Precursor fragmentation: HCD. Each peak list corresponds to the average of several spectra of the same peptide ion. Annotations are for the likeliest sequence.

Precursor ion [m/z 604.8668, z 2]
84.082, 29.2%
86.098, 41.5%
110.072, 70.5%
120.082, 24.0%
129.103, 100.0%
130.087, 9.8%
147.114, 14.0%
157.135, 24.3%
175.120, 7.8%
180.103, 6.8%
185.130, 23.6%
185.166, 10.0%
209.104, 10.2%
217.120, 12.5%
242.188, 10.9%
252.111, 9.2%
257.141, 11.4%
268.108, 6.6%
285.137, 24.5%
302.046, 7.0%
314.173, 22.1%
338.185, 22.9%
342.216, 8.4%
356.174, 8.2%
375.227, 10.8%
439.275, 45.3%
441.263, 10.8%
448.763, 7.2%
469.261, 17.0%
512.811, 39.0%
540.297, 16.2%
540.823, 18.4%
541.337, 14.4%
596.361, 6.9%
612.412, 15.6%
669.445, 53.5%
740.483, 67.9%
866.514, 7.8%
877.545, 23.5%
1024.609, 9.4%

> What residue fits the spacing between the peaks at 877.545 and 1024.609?
A difference of 147.064 is observed; it matches phenylalanine (F), residue mass 147.068.

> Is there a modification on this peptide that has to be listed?
No reportable modification.

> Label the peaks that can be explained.
147.114 y1, 669.445 y6, 740.483 y7, 877.545 y8, 439.275 y8++, 1024.609 y9, 512.811 y9++, 185.130 b2, 469.261 b4, 540.297 b5, 129.103 y1-H2O, 130.087 y1-NH3, 157.135 a2, 441.263 a4, 596.361 p-NH3++, 209.104 int HA, 257.141 int FH-CO, 285.137 int FH, 356.174 int FHA, 84.082 K-NH3 immonium, 86.098 L/I immonium, 110.072 H immonium, 120.082 F immonium

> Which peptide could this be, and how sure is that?
1. AIFHAGPIVRK | very high

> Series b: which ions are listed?
b2, b4 and b5.

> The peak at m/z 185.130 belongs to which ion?
m/z 185.130 corresponds to b2, i.e. the first 2 residues (AI), charge 1+.

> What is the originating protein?
L(+)-tartrate dehydratase subunit beta (ttdB, P0AC35), residues 55 to 65.

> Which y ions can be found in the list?
y1, y6, y7, y8 and y9.